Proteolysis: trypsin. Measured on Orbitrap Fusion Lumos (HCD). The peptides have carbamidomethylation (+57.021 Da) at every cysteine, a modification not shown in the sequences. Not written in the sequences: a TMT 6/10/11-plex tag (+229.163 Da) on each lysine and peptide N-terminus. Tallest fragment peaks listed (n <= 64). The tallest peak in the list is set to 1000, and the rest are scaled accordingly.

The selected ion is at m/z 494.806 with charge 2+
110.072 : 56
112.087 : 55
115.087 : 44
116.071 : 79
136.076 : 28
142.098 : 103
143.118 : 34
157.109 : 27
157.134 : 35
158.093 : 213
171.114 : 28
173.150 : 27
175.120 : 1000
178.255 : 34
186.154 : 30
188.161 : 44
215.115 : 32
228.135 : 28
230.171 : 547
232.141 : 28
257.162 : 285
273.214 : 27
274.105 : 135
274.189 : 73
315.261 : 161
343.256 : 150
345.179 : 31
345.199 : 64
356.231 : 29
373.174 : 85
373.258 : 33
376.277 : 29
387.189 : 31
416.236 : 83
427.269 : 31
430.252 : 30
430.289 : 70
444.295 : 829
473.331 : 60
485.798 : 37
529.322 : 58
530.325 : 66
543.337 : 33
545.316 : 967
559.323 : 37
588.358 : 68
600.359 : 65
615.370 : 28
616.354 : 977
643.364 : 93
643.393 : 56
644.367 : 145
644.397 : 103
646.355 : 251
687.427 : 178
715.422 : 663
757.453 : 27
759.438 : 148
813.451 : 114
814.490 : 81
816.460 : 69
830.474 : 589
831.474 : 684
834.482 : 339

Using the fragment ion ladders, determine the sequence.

The precursor at m/z 494.806, charge 2+, has a neutral mass of 987.597 Da.

Here is the y series, read from the C-terminus and starting from water plus a proton (19.018):
y1 175.120: +156.102 = R
y2 274.189: +99.069 = V
y3 373.258: +99.069 = V
y4 444.295: +71.037 = A
y5 559.323: +115.028 = D
y6 646.355: +87.032 = S
What remains between the final y ion and the whole peptide (MH+)? 342.25 = L/I with the terminal +229.16

b-ion series, N-terminus onward, starting at 1.007 (a proton):
b1 343.256: +342.249 = L/I with the terminal +229.16
b2 430.289: +87.033 = S
b3 545.316: +115.027 = D
b4 616.354: +71.038 = A
b5 715.422: +99.068 = V
b6 814.490: +99.068 = V
End of the b ladder to MH+ - H2O: 156.10 = R

We match the spectrum to ISDAVVR, calculated mass 987.592 Da. The mass differences alone cannot distinguish L from I.

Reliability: 0.99
Annotated peaks: 175.120: y1 | 274.189: y2 | 373.258: y3 | 444.295: y4 | 559.323: y5 | 646.355: y6 | 343.256: b1 | 430.289: b2 | 545.316: b3 | 616.354: b4 | 715.422: b5 | 814.490: b6 | 157.109: y1-H2O | 158.093: y1-NH3 | 257.162: y2-NH3 | 356.231: y3-NH3 | 427.269: y4-NH3 | 315.261: a1 | 588.358: a4 | 687.427: a5 | 485.798: parent-H2O++ | 143.118: int. AV-CO | 171.114: int. AV | 274.105: int. SDA | 373.174: int. SDAV | 112.087: imm. R-NH3 | 230.171: intact tag